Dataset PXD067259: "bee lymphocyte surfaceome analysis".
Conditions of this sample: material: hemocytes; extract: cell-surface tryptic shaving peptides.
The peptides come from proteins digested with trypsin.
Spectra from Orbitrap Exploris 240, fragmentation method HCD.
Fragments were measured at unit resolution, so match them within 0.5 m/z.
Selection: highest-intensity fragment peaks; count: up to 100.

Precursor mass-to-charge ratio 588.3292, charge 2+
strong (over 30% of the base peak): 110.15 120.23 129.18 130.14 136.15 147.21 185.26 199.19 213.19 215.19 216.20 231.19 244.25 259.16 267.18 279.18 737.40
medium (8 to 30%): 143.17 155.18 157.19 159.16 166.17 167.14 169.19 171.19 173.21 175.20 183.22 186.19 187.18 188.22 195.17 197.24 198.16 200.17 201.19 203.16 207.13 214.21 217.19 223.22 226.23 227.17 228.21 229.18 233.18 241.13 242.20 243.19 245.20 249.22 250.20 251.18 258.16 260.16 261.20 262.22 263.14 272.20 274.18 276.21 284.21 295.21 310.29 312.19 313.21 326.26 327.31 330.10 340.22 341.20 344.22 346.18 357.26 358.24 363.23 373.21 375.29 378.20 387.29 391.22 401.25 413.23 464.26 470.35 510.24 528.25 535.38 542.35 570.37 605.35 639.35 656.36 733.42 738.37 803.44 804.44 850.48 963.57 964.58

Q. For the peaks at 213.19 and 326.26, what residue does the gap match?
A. With a residue mass of 113.08, leucine or isoleucine (L/I) matches the gap of 113.07.

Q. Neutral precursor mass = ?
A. (m/z − 1.00728) × 2 = 1174.644 Da.

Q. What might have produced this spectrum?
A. {"VLLISDATTDK": "99%"}

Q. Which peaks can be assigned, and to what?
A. 129.18 [y1-H2O] | 147.21 [y1] | 185.26 [a2] | 195.17 [b2-H2O] | 213.19 [b2] | 262.22 [y2] | 326.26 [b3] | 346.18 [y3-NH3] | 363.23 [y3] | 464.26 [y4] | 535.38 [y5] | 737.40 [y7] | 738.37 [y7 isotope] | 850.48 [y8] | 963.57 [y9] | 964.58 [y9 isotope]

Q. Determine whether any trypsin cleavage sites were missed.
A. There are none.

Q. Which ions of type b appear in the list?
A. b2 and b3.

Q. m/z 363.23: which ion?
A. The ion observed at m/z 363.23 is y3. It represents the last 3 residues (TDK), charge 1+.